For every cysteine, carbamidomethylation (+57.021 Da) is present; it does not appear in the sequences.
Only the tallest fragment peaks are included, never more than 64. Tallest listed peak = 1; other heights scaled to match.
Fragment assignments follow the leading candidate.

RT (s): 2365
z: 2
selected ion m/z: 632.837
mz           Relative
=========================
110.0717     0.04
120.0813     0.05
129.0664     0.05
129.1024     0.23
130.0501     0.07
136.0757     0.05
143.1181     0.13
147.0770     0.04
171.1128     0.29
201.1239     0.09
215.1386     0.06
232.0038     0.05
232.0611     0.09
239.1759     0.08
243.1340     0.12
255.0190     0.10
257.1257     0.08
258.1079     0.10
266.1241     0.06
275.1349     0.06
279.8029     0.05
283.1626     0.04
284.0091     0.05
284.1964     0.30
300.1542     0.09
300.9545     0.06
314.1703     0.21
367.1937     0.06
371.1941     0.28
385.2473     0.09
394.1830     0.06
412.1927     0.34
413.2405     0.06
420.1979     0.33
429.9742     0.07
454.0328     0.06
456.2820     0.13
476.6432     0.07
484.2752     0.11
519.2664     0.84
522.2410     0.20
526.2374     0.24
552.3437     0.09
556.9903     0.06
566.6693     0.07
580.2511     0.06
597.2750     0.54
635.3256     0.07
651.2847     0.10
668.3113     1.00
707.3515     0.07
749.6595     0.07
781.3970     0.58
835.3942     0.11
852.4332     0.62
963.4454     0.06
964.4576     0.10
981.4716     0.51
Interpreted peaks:
y1 +Q	147.0770
y2 +Q	275.1349
y3 +H	412.1927
y4 +N	526.2374
y5 +A	597.2750
y6 +A	668.3113
y7 +L	781.3970
y8 +A	852.4332
y9 +E	981.4716
b2 +LG	171.1128
b3 +L	284.1964
b4 +E	413.2405
b5 +A	484.2752
y1-H2O	129.0664
y1-NH3	130.0501
y2-H2O	257.1257
y2-NH3	258.1079
y3-H2O	394.1830
y5-NH3	580.2511
y6-NH3	651.2847
y9-NH3	964.4576
a2	143.1181
a4	385.2473
a5	456.2820
LE-CO internal	215.1386
LE internal	243.1340
HQ internal	266.1241
GLE internal	300.1542
LEA internal	314.1703
GLEA internal	371.1941
imm. H	110.0717
Proposed sequence: LGLEALAANHQQ (prob. 0.99)
Modifications: none
Chemical formula: C54H89N17O18
Calculated mass: 1263.6571 Da
Intensity explained: 67%
Bonds covered: 10 of 11
From protein: Tyrosine--tRNA ligase, mitochondrial (YARS2, Q9Y2Z4)
Protein positions: 146-157
Species: Homo sapiens
Observed mass: 1263.659 Da
Order not shown by the fragments: L1-G2

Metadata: The biological source of the sample is Homo sapiens. Fragment ions were generated by HCD.